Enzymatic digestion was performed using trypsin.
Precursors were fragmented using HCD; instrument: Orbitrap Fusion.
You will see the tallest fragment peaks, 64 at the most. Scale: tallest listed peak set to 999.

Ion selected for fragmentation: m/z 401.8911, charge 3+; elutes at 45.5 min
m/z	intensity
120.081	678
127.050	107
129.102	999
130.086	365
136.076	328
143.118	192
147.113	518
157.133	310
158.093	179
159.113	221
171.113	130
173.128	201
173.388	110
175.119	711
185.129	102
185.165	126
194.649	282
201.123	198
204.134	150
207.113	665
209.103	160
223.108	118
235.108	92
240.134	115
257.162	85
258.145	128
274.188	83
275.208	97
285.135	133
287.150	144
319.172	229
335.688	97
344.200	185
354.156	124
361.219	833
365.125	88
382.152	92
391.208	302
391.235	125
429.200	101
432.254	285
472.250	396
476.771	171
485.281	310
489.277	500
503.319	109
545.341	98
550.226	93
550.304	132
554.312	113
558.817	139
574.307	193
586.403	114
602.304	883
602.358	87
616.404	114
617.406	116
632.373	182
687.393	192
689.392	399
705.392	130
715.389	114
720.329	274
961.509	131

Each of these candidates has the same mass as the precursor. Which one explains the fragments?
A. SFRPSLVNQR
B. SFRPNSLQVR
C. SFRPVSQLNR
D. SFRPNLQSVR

D

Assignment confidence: confident
Labelled peaks:
b5	602.304
y3	361.219
y1	175.119
Imm-F	120.081
a2	207.113
y4	489.277
y4-17	472.250
y8^2	485.281
b3	391.208
a5	574.307
a6	687.393
y1-17	158.093
y8-17^2	476.771
y9^2	558.817
y9-17^2	550.304
b6	715.389
b2	235.108
y5	602.358
y2-17	257.162
y2	274.188